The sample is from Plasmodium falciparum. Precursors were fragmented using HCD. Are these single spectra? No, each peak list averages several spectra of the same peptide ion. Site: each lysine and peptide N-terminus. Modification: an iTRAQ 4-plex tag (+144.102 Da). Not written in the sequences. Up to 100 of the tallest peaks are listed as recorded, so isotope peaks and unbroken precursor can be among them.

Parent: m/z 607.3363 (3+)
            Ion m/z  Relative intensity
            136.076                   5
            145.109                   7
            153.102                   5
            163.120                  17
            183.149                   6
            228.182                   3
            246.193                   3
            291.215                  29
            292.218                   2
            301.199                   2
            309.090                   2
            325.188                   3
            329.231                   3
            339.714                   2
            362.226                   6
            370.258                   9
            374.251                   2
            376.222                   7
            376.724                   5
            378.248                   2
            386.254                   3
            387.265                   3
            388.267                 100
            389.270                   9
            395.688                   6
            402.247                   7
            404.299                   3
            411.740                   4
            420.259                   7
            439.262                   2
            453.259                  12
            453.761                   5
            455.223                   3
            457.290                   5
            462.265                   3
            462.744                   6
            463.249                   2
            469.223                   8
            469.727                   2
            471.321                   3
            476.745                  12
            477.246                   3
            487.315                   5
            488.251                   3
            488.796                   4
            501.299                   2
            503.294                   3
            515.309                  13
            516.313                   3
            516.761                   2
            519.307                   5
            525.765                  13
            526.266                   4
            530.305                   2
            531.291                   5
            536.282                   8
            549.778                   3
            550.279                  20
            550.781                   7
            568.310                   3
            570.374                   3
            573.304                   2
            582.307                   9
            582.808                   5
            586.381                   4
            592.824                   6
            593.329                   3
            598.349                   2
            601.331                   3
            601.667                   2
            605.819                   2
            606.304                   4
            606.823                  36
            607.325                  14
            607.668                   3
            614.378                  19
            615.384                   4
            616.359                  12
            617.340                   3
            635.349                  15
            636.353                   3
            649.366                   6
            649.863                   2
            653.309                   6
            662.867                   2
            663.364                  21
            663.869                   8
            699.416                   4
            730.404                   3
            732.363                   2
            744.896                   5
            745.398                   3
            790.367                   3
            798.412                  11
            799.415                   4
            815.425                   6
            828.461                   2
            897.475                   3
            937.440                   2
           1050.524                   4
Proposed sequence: LAWVHATVYSQEK, firm
PTMs: only the fixed ones
Calculated mass: 1818.9872 Da
Matched intensity: 29%
Bonds covered: 10 of 12
Order not fixed by the main ion series: L1-A2, S10-Q11
Ions assigned:
m/z 291.215: y1
m/z 614.378: b4
m/z 635.349: y4
m/z 515.309: b3
m/z 453.259: b7-H2O²⁺
m/z 798.412: y5
m/z 376.222: b5²⁺
m/z 145.109: whole tag
m/z 420.259: y2
m/z 402.247: y2-H2O
m/z 487.315: a3
m/z 531.291: y3-NH3
m/z 453.761: b7-H2O²⁺ 13C
m/z 376.724: b5²⁺ 13C
m/z 136.076: immonium Y
m/z 615.384: b4 13C
m/z 799.415: y5 13C
m/z 411.740: b6²⁺
m/z 586.381: a4
m/z 601.331: precursor-H2O³⁺
m/z 617.340: y4-H2O
m/z 897.475: y6
m/z 462.265: b7²⁺
m/z 636.353: y4 13C
m/z 516.313: b3 13C
m/z 329.231: b2
m/z 292.218: y1 13C
m/z 601.667: precursor-H2O³⁺ 13C
m/z 530.305: y3-H2O